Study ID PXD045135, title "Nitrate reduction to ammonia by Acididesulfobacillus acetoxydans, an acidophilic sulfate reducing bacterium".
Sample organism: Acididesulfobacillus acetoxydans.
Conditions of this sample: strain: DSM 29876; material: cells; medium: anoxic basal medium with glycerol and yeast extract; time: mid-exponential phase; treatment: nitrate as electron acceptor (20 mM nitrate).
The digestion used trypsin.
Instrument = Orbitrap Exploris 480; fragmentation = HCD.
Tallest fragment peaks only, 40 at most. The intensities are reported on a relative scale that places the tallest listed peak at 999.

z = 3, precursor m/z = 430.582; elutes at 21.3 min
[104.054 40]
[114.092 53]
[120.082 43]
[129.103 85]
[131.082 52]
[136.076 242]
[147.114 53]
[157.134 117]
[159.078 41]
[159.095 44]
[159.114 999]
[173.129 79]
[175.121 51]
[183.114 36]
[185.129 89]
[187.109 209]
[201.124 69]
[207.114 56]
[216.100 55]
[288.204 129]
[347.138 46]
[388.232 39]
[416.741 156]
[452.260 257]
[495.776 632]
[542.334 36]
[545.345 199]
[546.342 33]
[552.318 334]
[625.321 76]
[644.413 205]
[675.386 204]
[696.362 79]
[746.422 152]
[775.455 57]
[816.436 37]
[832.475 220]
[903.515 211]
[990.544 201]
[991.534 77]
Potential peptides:
1. SVISAGMVKELR 99%
Modifications: none
Matched intensity: 75%
Bond coverage: 9 of 11
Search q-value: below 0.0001
From protein: Elongation factor Ts (tsf, A0A8S0WQD7)
Species: Acididesulfobacillus acetoxydans
Precursor neutral mass: 1288.724 Da
Stretches of unproven order: S1-V2, K9-E10
Explained peaks: 104.05 = M immonium, 131.08 = internal SA-CO, 159.08 = internal SA, 159.11 = a2, 173.13 = internal IS-CO, 175.12 = y1, 183.11 = internal IS-H2O, 187.11 = b2, 201.12 = internal IS, 216.10 = internal SAG, 288.20 = y2, 347.14 = internal SAGM, 388.23 = y6++, 416.74 = y7++, 452.26 = y8++, 495.78 = y9++, 545.35 = y4, 552.32 = y10++, 644.41 = y5, 775.46 = y6, 832.48 = y7, 903.52 = y8, 990.54 = y9